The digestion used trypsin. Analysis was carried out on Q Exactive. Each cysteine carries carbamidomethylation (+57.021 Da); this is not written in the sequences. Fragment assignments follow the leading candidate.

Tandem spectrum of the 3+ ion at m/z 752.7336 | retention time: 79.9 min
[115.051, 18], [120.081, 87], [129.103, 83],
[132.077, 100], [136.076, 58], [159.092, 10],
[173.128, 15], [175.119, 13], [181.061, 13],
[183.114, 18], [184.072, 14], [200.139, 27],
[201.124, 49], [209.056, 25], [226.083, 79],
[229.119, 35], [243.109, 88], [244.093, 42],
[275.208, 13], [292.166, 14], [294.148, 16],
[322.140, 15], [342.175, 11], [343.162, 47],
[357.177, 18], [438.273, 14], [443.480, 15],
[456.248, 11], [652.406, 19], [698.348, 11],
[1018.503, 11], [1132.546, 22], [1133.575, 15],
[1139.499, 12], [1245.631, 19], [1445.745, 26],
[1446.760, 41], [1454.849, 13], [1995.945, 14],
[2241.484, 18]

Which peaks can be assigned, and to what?
275.208	y2+
438.273	y3+
652.406	y5+
1132.546	y9+
1245.631	y10+
1445.745	y12+
243.109	b2+
342.175	b3+
698.348	b6+
129.103	y1-H2O+
226.083	b2-NH3+
343.162	internal VEN
357.177	internal QVE
456.248	internal VENI
136.076	imm Y
1446.760	y12+ isotope

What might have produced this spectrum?
NQVENIISLIDSYDTLYKK
Confidence: 99%

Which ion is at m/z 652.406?
At m/z 652.406: y5+, corresponding to the last 5 residues (TLYKK), charge 1+.

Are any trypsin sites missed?
1 (after K18).